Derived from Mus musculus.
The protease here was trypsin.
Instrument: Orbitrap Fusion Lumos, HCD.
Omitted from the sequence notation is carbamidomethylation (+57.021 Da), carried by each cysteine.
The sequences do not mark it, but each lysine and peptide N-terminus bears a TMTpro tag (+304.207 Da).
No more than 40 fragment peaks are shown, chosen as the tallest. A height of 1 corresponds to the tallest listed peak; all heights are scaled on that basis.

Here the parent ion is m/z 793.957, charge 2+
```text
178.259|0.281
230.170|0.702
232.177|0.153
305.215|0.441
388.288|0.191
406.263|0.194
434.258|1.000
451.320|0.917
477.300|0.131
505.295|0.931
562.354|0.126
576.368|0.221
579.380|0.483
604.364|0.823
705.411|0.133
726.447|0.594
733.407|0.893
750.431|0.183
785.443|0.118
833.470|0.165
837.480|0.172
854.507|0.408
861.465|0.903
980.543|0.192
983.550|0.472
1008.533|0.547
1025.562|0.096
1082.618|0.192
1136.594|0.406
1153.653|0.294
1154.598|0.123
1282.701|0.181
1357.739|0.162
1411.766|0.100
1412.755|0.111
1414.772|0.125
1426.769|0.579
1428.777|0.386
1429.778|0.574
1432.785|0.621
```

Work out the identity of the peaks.
* 305.22 = intact tag
* 406.26 = a1
* 434.26 = b1
* 451.32 = y1
* 477.30 = a2
* 505.30 = b2
* 562.35 = y2-NH3
* 576.37 = a3
* 579.38 = y2
* 604.36 = b3
* 705.41 = a4
* 726.45 = y3
* 733.41 = b4
* 785.44 = precursor-NH3^2+
* 833.47 = a5
* 837.48 = y4-NH3
* 854.51 = y4
* 861.47 = b5
* 980.54 = a6
* 983.55 = y5
* 1008.53 = b6
* 1082.62 = y6
* 1136.59 = b7
* 1153.65 = y7

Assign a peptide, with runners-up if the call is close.
* EAVEQFQK [0.99]

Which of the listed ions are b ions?
b1, b2, b3, b4, b5, b6 and b7.

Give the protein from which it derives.
Apolipoprotein A-IV (Apoa4, P06728), residues 44 to 51.